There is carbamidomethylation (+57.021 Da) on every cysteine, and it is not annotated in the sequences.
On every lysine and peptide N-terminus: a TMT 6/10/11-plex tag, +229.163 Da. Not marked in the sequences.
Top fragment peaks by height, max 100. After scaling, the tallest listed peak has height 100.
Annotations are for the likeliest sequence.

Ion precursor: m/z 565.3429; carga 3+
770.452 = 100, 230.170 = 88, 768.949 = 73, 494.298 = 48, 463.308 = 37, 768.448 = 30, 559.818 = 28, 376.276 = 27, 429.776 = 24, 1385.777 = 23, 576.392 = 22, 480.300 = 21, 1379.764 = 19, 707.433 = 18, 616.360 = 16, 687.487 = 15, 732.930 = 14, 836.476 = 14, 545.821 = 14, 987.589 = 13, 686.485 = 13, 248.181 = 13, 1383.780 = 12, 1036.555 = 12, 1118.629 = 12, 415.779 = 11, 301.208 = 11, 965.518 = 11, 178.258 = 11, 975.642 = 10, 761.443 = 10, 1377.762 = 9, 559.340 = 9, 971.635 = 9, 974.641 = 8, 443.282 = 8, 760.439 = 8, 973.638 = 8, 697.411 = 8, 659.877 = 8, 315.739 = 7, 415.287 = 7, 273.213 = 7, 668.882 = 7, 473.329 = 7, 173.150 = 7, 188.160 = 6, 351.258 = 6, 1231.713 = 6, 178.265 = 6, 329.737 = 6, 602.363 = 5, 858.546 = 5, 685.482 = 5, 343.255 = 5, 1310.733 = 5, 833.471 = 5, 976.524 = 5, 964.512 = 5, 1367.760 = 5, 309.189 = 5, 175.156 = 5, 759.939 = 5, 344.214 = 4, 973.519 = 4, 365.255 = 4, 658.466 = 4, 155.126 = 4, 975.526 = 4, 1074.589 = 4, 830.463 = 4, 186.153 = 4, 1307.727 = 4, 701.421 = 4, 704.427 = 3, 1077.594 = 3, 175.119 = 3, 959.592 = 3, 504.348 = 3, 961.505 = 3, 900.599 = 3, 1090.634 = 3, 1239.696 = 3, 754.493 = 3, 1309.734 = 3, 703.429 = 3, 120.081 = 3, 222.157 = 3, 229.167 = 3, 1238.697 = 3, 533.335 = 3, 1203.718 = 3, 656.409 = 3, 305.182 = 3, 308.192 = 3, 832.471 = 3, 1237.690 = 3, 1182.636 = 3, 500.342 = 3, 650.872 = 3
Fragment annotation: y1 376.276, y2 463.308, y3 576.392, y4 707.433, y5 836.476, y6 965.518, y7 1036.555, y8^2 697.411, b1 301.208, b2 658.466, b2^2 329.737, b3^2 365.255, b4 858.546, b4^2 429.776, b5 987.589, b5^2 494.298, b6 1118.629, b6^2 559.818, b7 1231.713, b7^2 616.360, b8^2 659.877, b8-H2O^2 650.872, a1 273.213, a5 959.592, a6 1090.634, a7 1203.718, precursor-H2O^3 559.340, cleaved tag 230.170
Possible identities:
1. AKAEEMLSK (99%)
Modified residues: only the fixed ones; Elemental formula: C66[13C]12H135N14[15N]3O21S; Share of listed intensity explained: 41%; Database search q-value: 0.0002; Measured neutral mass: 1693.007 Da

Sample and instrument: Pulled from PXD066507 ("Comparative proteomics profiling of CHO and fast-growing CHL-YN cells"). The sample was obtained from Cricetulus griseus. Sample conditions: tmt channels: CHO-K1-IgG cells, CHL-YN-IgG cells, lung tissue (triplicates); fraction: 12. Protease: trypsin. Data were collected with HCD fragmentation on Orbitrap Fusion Lumos.